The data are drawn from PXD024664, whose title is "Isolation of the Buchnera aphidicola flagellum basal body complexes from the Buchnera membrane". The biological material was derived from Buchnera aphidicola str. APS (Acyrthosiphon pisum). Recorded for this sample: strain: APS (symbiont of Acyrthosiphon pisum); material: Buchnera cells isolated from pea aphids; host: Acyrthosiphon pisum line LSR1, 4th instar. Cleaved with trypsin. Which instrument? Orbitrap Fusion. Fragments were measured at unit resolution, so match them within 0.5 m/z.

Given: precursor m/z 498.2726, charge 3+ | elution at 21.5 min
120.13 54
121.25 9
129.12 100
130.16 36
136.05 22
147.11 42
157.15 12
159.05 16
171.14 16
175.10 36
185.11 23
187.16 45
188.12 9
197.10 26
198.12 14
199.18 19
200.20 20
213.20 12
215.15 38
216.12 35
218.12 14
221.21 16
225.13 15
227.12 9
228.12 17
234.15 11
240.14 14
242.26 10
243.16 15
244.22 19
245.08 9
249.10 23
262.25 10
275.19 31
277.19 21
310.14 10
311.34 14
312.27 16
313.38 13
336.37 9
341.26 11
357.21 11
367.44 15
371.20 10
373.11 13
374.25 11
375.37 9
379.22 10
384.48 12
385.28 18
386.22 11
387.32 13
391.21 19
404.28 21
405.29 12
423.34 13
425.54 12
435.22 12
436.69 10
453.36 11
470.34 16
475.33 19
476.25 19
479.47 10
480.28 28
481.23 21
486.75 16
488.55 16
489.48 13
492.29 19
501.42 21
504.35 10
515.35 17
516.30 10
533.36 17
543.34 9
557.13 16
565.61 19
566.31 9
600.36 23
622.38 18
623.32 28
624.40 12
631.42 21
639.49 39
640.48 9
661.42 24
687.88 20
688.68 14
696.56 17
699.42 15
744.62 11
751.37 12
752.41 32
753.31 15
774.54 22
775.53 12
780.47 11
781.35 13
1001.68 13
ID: TNFENIIKEEKK [firm]
PTMs: none
Theoretical neutral mass: 1491.7933 Da
Precursor mass error: +1.8 ppm
Protein match: Dihydrolipoyllysine-residue succinyltransferase component of 2-oxoglutarate dehydrogenase complex (sucB, P57389)
Annotated peaks: y_1-H2O at 129.12, imm(F) at 120.13, y_1 at 147.11, y_10++ at 639.49, y_2 at 275.19, y_5 at 661.42, y_6 at 774.54, y_8++ at 501.42, y_3 at 404.28, y_4 at 533.36, y_11++ at 696.56, y_4-H2O at 515.35, y_8 at 1001.68, y_6 M+1 at 775.53